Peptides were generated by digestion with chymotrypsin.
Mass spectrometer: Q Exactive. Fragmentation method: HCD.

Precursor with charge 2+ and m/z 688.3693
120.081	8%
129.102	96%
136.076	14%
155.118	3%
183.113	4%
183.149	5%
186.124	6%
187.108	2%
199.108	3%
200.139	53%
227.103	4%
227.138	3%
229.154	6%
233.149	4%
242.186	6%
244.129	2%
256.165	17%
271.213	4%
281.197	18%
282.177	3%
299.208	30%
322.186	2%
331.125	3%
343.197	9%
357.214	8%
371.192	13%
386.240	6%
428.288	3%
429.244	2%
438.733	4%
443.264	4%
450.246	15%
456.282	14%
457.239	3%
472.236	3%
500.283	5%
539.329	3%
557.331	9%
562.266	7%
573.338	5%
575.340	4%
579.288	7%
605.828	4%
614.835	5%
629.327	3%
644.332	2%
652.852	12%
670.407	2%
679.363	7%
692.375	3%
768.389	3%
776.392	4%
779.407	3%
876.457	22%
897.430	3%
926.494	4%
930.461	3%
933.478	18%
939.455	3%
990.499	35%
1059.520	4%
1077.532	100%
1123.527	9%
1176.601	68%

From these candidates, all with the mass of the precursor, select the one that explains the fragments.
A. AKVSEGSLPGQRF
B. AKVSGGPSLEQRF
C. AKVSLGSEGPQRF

Pick B, AKVSGGPSLEQRF.

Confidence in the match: 0.99
What each peak is: 120.081 -> imm(F), 183.113 -> b2-NH3, 187.108 -> int VS, 200.139 -> b2, 244.129 -> int VSG, 271.213 -> a3, 281.197 -> b3-H2O, 299.208 -> b3, 322.186 -> y2, 371.192 -> int LEQ, 386.240 -> b4, 438.733 -> y7²⁺, 443.264 -> b5, 450.246 -> y3, 500.283 -> b6, 562.266 -> y4-NH3, 579.288 -> y4, 605.828 -> b12²⁺, 644.332 -> y12-NH3²⁺, 652.852 -> y12²⁺, 679.363 -> precursor-H2O²⁺, 692.375 -> y5, 779.407 -> y6, 876.457 -> y7, 926.494 -> b10, 933.478 -> y8, 990.499 -> y9, 1059.520 -> y10-H2O, 1077.532 -> y10, 1176.601 -> y11